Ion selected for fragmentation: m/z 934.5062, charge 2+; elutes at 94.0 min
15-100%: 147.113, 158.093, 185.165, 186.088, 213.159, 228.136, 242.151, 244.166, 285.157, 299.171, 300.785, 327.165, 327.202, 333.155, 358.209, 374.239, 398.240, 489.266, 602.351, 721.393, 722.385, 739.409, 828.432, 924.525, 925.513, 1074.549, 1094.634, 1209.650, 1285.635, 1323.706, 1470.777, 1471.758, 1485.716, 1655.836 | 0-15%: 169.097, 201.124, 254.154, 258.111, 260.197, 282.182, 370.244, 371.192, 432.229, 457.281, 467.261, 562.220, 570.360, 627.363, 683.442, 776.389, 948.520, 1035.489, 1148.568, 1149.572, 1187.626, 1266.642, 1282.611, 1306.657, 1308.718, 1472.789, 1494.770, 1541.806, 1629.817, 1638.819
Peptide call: VINAFNDGLK[Carbamidomethyl]HLDNLK (confidence 0.90)
Modifications: carbamidomethylation on K10; Chemical formula: C83H134N24O25; Theoretical neutral mass: 1866.9952 Da; Mass error: +1.4 ppm; Matched intensity: 63%; Bonds covered: 13 of 15; Precursor neutral mass: 1866.998 Da
Matched peaks:
| m/z | ion |
|---|---|
| 147.113 | y1 |
| 158.093 | internal NA-CO |
| 185.165 | a2 |
| 186.088 | internal NA |
| 213.159 | b2 |
| 228.136 | internal IN |
| 260.197 | y2 |
| 299.171 | internal INA |
| 327.202 | b3 |
| 333.155 | internal NAF |
| 370.244 | a4 |
| 374.239 | y3 |
| 398.240 | b4 |
| 489.266 | y4 |
| 602.351 | y5 |
| 721.393 | y6-H2O |
| 722.385 | y6-NH3 |
| 739.409 | y6 |
| 828.432 | y14 2+ |
| 924.525 | y7 |
| 1094.634 | y9 |
| 1209.650 | y10 |
| 1323.706 | y11 |
| 1470.777 | y12 |
| 1494.770 | b13 |
| 1541.806 | y13 |
| 1638.819 | y14-NH3 |
| 1655.836 | y14 |

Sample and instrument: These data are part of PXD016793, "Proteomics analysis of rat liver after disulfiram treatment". Sample species: Rattus norvegicus. The sample: strain: Sprague-Dawley; material: liver; treatment: disulfiram; dose: 100 mg/kg body weight; medium: standard diet; time: 12 weeks. The peptides result from digestion with trypsin. MS2 spectra: HCD, acquired on Q Exactive.